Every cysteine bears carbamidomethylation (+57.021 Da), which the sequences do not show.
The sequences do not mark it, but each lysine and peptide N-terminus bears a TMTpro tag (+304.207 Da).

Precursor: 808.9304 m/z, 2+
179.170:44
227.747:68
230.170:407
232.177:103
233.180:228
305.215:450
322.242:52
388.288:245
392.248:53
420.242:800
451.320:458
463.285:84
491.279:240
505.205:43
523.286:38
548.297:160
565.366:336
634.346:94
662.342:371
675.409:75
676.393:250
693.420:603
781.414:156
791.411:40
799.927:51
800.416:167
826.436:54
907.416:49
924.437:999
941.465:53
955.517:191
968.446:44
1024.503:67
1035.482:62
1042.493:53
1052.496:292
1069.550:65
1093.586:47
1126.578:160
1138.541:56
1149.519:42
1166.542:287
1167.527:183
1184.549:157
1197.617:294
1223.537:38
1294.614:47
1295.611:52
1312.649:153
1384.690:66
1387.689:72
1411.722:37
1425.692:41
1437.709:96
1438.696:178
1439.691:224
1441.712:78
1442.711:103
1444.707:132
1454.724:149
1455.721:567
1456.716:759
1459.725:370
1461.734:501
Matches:
#1 DAGNFDQNK [0.99]
Mods: only the fixed ones
Precursor mass error: +0.7 ppm
Bonds covered: 7 of 8
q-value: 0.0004
Organism: Homo sapiens
Fragment ions: [(305.215, "tag ion"), (392.248, "a1"), (420.242, "b1"), (451.320, "y1"), (463.285, "a2"), (491.279, "b2"), (505.205, "int(NFDQ)"), (548.297, "b3"), (565.366, "y2"), (634.346, "a4"), (662.342, "b4"), (675.409, "y3-H2O"), (676.393, "y3-NH3"), (693.420, "y3"), (799.927, "prec-H2O 2+"), (800.416, "prec-NH3 2+"), (907.416, "b6-NH3"), (924.437, "b6"), (955.517, "y5"), (1024.503, "a7"), (1052.496, "b7"), (1069.550, "y6"), (1126.578, "y7"), (1138.541, "a8"), (1149.519, "b8-NH3"), (1166.542, "b8"), (1197.617, "y8")]

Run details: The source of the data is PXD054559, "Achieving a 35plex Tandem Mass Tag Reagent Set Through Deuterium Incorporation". The sample was obtained from Homo sapiens. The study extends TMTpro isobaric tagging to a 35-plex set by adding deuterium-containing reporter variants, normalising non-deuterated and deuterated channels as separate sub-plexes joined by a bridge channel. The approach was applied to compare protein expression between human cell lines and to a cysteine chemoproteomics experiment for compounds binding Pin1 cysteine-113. Peptides were produced with trypsin as the protease. Frag. method: HCD.